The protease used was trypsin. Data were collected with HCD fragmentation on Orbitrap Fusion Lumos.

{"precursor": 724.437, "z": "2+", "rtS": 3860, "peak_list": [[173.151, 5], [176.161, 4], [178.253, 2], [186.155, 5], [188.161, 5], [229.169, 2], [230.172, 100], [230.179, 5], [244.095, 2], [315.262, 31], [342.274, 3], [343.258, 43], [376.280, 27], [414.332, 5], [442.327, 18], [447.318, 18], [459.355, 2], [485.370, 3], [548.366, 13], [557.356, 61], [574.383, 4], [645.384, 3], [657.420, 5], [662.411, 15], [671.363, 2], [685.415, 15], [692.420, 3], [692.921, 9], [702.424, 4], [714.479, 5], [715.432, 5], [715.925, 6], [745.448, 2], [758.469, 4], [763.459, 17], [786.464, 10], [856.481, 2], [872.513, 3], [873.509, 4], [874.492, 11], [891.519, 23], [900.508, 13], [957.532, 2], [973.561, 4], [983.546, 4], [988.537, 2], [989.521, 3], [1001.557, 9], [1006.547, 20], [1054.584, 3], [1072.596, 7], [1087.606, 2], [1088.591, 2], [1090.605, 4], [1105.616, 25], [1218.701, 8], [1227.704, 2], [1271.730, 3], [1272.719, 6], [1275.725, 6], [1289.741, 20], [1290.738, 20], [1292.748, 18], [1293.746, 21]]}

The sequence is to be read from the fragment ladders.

Charge 2+ and m/z 724.437 put the neutral mass of the precursor at 1446.859 Da.

y ladder, read from the C-terminal end, beginning with water plus a proton (19.018):
y1 376.280: +357.262 = K(+229.16)
y2 447.318: +71.038 = A
y3 548.366: +101.048 = T
y4 662.411: +114.045 = N
y5 763.459: +101.048 = T
y6 891.519: +128.060 = Q
y7 1006.547: +115.028 = D
y8 1105.616: +99.069 = V
From the last y ion to the whole peptide (MH+): 342.25 = L/I with the terminal +229.16

b series | from N-terminus | start H+ (1.007):
b1 343.258: +342.251 = L/I with the terminal +229.16
b2 442.327: +99.069 = V
b3 557.356: +115.029 = D
b4 685.415: +128.059 = Q
b5 786.464: +101.049 = T
b6 900.508: +114.044 = N
b7 1001.557: +101.049 = T
b8 1072.596: +71.039 = A
Subtracting water and the last b ion from MH+: 357.26 = K(+229.16)

The peptide assignment is (+229.16)-IVDQTNTAK(+229.16), for which the calculated mass is 1446.845 Da. Note that the steps do not separate L from I.

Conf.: 99%
Peaks accounted for: tag ion 230.172, b3 557.356, b1 343.258, a1 315.262, y1 376.280, y8 1105.616, y6 891.519, y7 1006.547, b2 442.327, y2 447.318, y5 763.459, b4 685.415, y4 662.411, b6 900.508, y3 548.366, y6-NH3 874.492, b5 786.464, b7 1001.557, b8 1072.596, p-NH3 2+ 715.925, a4 657.420, p-H2O 2+ 715.432, a2 414.332, a5 758.469, a7 973.561, y6-H2O 873.509, b7-H2O 983.546, y4-NH3 645.384, a6 872.513, y7-NH3 989.521, b8-H2O 1054.584, y8-NH3 1088.591, y8-H2O 1087.606, int(DQ) 244.095, y7-H2O 988.537, y5-H2O 745.448